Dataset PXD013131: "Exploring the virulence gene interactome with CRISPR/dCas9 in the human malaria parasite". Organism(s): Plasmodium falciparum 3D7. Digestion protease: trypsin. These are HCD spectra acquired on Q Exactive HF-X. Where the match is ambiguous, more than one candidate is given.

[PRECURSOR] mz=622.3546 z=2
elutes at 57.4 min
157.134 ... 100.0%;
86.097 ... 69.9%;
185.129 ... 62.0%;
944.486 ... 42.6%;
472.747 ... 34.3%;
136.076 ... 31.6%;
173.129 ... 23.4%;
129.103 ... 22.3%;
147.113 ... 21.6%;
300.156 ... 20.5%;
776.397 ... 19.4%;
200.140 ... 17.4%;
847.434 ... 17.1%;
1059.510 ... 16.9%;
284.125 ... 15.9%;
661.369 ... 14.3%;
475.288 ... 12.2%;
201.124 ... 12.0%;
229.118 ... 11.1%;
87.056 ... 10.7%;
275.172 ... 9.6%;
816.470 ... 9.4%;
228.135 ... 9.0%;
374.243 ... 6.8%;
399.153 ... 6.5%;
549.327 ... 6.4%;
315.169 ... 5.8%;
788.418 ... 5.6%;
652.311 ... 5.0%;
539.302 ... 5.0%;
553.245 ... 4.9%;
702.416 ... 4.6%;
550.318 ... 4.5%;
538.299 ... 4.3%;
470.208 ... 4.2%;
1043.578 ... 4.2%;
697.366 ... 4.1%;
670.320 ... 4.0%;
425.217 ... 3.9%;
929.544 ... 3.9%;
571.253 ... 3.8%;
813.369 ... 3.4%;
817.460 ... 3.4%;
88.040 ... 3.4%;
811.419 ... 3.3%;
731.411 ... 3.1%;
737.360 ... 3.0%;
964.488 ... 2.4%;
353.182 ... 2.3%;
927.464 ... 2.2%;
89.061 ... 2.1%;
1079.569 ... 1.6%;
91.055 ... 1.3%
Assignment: SLNINLNNITK
Estimated confidence: 99%
Modifications: none
Formula: C53H94N16O18
Monoisotopic mass: 1242.6932 Da
Precursor error: +1.2 ppm
Intensity explained: 28%
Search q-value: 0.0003
Protein: Leucine-rich repeat protein (PF3D7_0612200, C6KSW6)
Position in protein: 1656-1666
Precursor neutral mass: 1242.695 Da
Stretches of unproven order: S1-L2, L6-N7, N8-T10
Ions assigned: imm(L/I) at 86.097; imm(N) at 87.056; y1-18 at 129.103; y1 at 147.113; a2 at 173.129; b2 at 201.124; b3 at 315.169; y4 at 475.288; y6 at 702.416; y7 at 816.470; y8 at 929.544; y9 at 1043.578